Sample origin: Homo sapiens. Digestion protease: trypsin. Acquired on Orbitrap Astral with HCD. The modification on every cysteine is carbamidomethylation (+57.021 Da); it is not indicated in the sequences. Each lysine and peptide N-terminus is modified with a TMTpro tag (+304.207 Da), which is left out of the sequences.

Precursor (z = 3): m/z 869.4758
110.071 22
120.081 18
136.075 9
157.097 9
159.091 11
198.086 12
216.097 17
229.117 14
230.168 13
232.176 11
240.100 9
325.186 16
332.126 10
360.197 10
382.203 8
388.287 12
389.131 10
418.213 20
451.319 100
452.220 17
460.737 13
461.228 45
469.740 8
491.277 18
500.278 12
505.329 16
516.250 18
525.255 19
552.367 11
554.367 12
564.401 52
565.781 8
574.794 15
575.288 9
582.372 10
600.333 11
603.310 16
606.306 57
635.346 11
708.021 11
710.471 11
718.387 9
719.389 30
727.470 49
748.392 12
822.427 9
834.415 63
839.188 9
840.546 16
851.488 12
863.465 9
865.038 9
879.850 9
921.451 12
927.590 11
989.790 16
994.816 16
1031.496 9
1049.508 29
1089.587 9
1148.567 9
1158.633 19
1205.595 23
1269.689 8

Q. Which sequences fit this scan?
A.
#1 GEDLDSQVGVIDFSLYLK (0.99)

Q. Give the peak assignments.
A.
- y1, 451.319
- y2, 564.401
- y3, 727.470
- y4, 840.546
- y5, 927.590
- b2, 491.277
- b3, 606.306
- b4, 719.389
- b5, 834.415
- b6, 921.451
- b7, 1049.508
- b8, 1148.567
- b9, 1205.595
- b7-18, 1031.496
- prec-18^3+, 863.465
- internal-VG, 157.097
- internal-SQ-18, 198.086
- internal-SQ, 216.097
- internal-DL, 229.117
- F immonium, 120.081
- Y immonium, 136.075

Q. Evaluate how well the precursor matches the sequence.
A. By calculation the m/z is 869.4785, which means an error of -3.1 ppm.